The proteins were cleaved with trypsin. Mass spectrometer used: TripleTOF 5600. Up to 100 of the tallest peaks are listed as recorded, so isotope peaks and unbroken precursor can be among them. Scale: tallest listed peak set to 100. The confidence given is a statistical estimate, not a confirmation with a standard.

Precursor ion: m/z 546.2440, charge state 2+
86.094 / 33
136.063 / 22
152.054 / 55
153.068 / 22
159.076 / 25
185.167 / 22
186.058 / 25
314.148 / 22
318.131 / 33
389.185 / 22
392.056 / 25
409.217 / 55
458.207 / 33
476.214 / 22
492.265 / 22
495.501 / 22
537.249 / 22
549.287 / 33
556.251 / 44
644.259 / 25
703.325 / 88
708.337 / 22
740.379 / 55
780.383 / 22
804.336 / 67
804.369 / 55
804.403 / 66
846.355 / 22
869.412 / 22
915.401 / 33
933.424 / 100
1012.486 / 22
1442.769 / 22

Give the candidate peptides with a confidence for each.
  ASETFM[+15.9949]YAR, high

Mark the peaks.
409.217 -> y3 | 556.251 -> y4 | 703.325 -> y5 | 804.369 -> y6 | 933.424 -> y7 | 159.076 -> b2 | 869.412 -> y7-CH4SO | 915.401 -> y7-H2O | 458.207 -> y7-H2O^2+ | 537.249 -> prec-H2O^2+ | 318.131 -> internal SET

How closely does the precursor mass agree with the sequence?
Calculated m/z: 546.2449; error: -1.7 ppm.

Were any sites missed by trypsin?
None.